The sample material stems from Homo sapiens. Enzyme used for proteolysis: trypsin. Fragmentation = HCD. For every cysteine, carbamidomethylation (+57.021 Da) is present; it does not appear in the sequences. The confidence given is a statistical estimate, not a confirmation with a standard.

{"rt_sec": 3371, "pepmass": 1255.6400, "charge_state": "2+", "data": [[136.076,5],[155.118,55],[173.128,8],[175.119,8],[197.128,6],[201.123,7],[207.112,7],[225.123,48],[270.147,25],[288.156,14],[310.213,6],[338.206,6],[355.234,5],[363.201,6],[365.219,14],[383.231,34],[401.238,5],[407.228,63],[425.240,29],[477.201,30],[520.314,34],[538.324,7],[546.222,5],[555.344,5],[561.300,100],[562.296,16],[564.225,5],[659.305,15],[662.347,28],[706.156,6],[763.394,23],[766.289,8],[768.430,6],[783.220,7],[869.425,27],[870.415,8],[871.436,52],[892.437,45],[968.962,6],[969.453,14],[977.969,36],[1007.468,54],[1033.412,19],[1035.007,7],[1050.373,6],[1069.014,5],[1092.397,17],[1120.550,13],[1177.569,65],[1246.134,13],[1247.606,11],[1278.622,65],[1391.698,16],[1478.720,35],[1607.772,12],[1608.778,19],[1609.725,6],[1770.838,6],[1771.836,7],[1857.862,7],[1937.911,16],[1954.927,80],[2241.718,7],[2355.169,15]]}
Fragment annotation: 136.08 (imm(Y)); 173.13 (internal-SI-CO); 175.12 (y1); 201.12 (internal-SI); 225.12 (b2-H2O); 270.15 (internal-SIS-H2O); 288.16 (internal-SIS); 338.21 (b3-H2O); 363.20 (y3); 401.24 (internal-SISL); 425.24 (b4-H2O); 477.20 (internal-PSYE); 538.32 (b5-H2O); 561.30 (y5); 662.35 (y6); 763.39 (y7); 892.44 (y8); 968.96 (y18-H2O^2+); 969.45 (y18-NH3^2+); 977.97 (y18^2+); 1007.47 (y9); 1069.01 (y20-H2O^2+); 1120.55 (y10); 1177.57 (y11); 1278.62 (y12); 1391.70 (y13); 1478.72 (y14); 1607.77 (y15); 1608.78 (y15 isotope); 1770.84 (y16); 1771.84 (y16 isotope); 1857.86 (y17); 1937.91 (y18-NH3); 1954.93 (y18); 2355.17 (y22)
Putative IDs:
  (ac)-LSISLPSYESLTGLDETTPTSTR (confidence 90%)
Mods: acetylation on the N-terminus
Calculated mass: 2509.2435 Da
Share of listed intensity explained: 65%
Protein: Transmembrane protein 51 (TMEM51, Q9NW97)
Protein positions: 154-176
Neutral mass: 2509.265 Da
Residues the ladder does not order: S2-L5, P19-T20, S21-T22